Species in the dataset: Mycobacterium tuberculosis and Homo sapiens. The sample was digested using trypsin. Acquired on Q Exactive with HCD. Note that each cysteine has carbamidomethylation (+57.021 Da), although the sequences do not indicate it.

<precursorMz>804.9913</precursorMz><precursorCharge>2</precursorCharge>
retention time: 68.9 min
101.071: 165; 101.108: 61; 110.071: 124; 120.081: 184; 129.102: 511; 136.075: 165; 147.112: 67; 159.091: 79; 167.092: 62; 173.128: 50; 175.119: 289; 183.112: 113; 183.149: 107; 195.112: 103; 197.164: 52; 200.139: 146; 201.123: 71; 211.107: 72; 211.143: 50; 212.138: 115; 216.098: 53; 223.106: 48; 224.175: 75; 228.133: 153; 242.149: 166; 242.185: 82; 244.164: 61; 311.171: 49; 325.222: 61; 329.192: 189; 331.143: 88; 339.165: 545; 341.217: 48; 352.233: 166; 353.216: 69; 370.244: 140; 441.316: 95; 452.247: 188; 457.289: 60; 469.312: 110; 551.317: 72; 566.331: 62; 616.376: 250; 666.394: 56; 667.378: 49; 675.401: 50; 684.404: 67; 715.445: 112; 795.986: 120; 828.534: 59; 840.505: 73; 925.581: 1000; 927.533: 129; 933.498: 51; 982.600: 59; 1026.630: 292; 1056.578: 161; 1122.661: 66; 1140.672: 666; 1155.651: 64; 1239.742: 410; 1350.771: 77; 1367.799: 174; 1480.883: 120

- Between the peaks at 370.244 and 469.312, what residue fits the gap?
  Observed difference: 99.068. Matching residue: valine (V). Residue mass: 99.068.

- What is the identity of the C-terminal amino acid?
  Arginine, R.

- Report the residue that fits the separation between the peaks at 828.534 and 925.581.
  Peak-to-peak difference 97.047; matches proline (P), residue mass 97.053.

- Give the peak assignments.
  [(175.119, "y1 +R"), (616.376, "y6"), (715.445, "y7 +V"), (828.534, "y8 +L"), (925.581, "y9 +P"), (1026.630, "y10 +T"), (1140.672, "y11 +N"), (1239.742, "y12 +V"), (1367.799, "y13 +Q"), (1480.883, "y14 +L"), (242.185, "b2 +KL"), (370.244, "b3 +Q"), (469.312, "b4 +V"), (684.404, "b6 +NT"), (1122.661, "y11-H2O"), (1350.771, "y13-NH3"), (675.401, "y13-H2O(2+)"), (224.175, "b2-H2O"), (352.233, "b3-H2O"), (353.216, "b3-NH3"), (566.331, "b5-NH3"), (666.394, "b6-H2O"), (667.378, "b6-NH3"), (101.108, "a1"), (441.316, "a4"), (795.986, "precursor-H2O(2+)"), (173.128, "int SL-CO"), (183.112, "int SL-H2O"), (183.149, "int PL-CO"), (200.139, "int QV-CO"), (201.123, "int SL"), (211.143, "int PL"), (216.098, "int NT"), (228.133, "int QV"), (242.149, "int LQ"), (341.217, "int LQV"), (101.071, "imm(Q)")]

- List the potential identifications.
  KLQVNTPLVGASLLR (near certain)